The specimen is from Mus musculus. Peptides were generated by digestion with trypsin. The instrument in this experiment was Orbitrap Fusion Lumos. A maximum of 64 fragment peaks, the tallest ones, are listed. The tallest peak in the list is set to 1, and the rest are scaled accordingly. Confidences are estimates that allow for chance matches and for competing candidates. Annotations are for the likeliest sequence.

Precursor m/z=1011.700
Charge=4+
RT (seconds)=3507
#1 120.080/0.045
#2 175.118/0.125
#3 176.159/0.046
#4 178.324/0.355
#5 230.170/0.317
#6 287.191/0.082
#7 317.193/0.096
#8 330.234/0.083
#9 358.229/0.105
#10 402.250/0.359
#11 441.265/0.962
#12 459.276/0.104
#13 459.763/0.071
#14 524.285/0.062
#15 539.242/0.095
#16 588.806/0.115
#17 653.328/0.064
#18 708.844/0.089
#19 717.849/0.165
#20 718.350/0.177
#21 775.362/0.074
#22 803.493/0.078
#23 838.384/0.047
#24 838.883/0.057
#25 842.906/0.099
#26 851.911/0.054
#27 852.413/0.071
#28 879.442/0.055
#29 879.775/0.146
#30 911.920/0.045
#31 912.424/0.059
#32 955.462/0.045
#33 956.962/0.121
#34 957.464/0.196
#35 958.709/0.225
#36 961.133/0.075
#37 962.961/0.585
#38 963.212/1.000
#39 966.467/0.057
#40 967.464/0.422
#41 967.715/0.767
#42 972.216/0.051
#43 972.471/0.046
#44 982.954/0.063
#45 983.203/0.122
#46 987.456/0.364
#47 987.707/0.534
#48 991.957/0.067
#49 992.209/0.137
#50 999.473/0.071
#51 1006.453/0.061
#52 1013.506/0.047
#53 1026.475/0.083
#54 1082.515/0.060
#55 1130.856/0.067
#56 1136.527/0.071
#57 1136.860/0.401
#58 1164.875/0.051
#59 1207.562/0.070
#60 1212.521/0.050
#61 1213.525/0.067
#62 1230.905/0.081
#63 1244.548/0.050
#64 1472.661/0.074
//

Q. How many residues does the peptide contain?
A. The peptide has 29 residues.

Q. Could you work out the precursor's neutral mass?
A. 4042.771 Da. Working: subtract the proton mass 1.00728 from the m/z, then multiply by 4.

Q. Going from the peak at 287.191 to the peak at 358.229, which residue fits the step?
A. The peaks are 71.038 apart, matching alanine (A) with residue mass 71.037.

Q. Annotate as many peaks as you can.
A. 441.265 -> b(3)-H3PO4 | 402.250 -> y(5)^2 | 230.170 -> tag ion | 957.464 -> b(14)-H3PO4^2 M+1 | 718.350 -> y(10)^2 M+1 | 717.849 -> y(10)^2 | 175.118 -> y(1) | 956.962 -> b(14)-H3PO4^2 | 588.806 -> y(8)^2 | 358.229 -> b(2) | 842.906 -> b(12)-H3PO4^2 | 317.193 -> y(3) | 539.242 -> b(3) | 708.844 -> y(10)-H2O^2 | 330.234 -> a(2) | 287.191 -> b(1) | 803.493 -> y(5) | 775.362 -> y(11)^2 | 459.763 -> y(6)^2 | 1213.525 -> b(10)-H3PO4 M+1 | 653.328 -> y(9)^2 | 524.285 -> y(7)^2 | 1082.515 -> y(17)-H3PO4^2 | 912.424 -> y(14)-H3PO4^2 M+1 | 838.883 -> y(13)-H3PO4^2 M+1 | 1212.521 -> b(10)-H3PO4 | 838.384 -> y(13)-H3PO4^2 | 1013.506 -> b(15)-H3PO4^2 | 120.080 -> immonium F | 911.920 -> y(14)-H3PO4^2

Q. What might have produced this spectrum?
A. [TMT6plex]-GAT[Phospho]PAEDDEDK[TMT6plex]DIDLFGS[Phospho]DEEEEDK[TMT6plex]EAAR
Chance of being right: 99%

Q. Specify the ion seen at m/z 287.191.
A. The ion observed at m/z 287.191 is b(1). It represents the first residue (G), charge 1+.

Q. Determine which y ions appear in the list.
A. y1, y3, y5, y6, y7, y8, y9, y10 and y11.

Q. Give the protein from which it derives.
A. Elongation factor 1-delta (Eef1d, P57776), residues 145 to 173.